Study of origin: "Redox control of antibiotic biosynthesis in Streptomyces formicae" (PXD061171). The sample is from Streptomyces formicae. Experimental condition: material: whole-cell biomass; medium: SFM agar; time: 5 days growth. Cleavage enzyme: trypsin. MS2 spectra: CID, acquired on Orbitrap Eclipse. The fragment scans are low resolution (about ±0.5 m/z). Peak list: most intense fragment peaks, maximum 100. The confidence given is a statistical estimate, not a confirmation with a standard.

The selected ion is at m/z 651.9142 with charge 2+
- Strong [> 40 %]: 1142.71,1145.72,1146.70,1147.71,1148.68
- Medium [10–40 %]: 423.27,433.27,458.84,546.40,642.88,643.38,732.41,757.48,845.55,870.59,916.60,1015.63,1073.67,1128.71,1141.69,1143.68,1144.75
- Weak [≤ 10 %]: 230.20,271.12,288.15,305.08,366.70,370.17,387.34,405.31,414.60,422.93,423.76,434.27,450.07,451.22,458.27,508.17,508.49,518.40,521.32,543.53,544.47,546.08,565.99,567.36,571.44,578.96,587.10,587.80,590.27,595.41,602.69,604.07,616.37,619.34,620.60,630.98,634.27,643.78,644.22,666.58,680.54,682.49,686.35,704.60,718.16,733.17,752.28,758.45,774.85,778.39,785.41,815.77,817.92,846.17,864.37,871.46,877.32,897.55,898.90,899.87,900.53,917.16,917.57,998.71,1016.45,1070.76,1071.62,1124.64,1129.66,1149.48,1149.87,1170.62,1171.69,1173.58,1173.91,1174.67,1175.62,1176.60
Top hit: [TMTpro]-QLWLAVLR (firm)
Monoisotopic mass: 1301.8144 Da | Precursor error: -0.4 ppm | Share of listed intensity explained: 29% | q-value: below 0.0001 | Observed mass: 1301.814 Da | Residues whose order the peaks leave open: none
Labelled peaks: 271.12 is y2-17, 387.34 is y3, 405.31 is a1, 433.27 is b1, 434.27 is b1 13C, 458.27 is y4, 546.40 is b2, 571.44 is y5, 642.88 is p-18^2, 732.41 is b3, 757.48 is y6, 758.45 is y6 13C, 845.55 is b4, 870.59 is y7, 871.46 is y7 13C, 916.60 is b5, 998.71 is b6-17, 1015.63 is b6, 1016.45 is b6 13C, 1128.71 is b7, 1129.66 is b7 13C